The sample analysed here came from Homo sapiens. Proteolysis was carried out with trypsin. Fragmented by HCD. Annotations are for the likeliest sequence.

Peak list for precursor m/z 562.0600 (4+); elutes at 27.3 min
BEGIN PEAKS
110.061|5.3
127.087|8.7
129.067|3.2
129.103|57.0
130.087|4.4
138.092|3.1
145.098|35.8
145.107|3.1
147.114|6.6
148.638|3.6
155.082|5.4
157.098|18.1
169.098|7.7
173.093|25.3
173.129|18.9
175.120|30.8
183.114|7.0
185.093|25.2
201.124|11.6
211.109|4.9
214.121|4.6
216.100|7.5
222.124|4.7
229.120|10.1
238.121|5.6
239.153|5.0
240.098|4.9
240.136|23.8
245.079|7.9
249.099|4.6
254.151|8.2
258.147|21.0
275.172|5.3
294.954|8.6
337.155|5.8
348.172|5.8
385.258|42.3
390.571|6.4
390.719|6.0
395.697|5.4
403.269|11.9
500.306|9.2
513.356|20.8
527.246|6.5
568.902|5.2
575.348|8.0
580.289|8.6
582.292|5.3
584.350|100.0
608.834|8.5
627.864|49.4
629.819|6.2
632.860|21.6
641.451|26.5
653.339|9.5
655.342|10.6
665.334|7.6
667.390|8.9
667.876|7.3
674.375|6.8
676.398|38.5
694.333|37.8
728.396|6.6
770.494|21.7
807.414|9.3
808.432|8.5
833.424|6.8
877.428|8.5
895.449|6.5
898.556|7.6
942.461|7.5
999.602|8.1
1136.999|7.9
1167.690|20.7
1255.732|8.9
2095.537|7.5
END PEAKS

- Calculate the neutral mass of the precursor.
  With 1.00728 as the proton mass, (m/z − 1.00728) × 4 = 2244.211 Da.

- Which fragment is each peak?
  [(175.120, "y1"), (385.258, "y3"), (513.356, "y4"), (641.451, "y5"), (770.494, "y6"), (898.556, "y7"), (999.602, "y8"), (500.306, "y8^2+"), (1167.690, "y10"), (584.350, "y10^2+"), (627.864, "y11^2+"), (676.398, "y12^2+"), (216.100, "b2"), (580.289, "b5"), (694.333, "b6"), (807.414, "b7"), (653.339, "b18^3+"), (575.348, "y10-18^2+"), (667.390, "y12-18^2+"), (667.876, "y12-17^2+"), (395.697, "b7-17^2+"), (877.428, "b8-17"), (665.334, "b13-18^2+"), (145.098, "int AT-28"), (155.082, "int AT-18"), (157.098, "int SP-28"), (169.098, "int PA"), (173.093, "int AT"), (173.129, "int LS-28"), (183.114, "int LS-18"), (185.093, "int SP"), (201.124, "int LS"), (214.121, "int VN"), (240.136, "int EK-18"), (258.147, "int EK"), (527.246, "int PATQE"), (582.292, "int PSPATQ"), (655.342, "int PATQEK")]

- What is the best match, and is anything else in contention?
  SQQHVNLSPSPATQEKKPIR, probability 99%

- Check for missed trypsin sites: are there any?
  Uncut after K16; total 1.

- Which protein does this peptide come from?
  Transmembrane protein 200A (TMEM200A, Q86VY9), residues 22 to 41.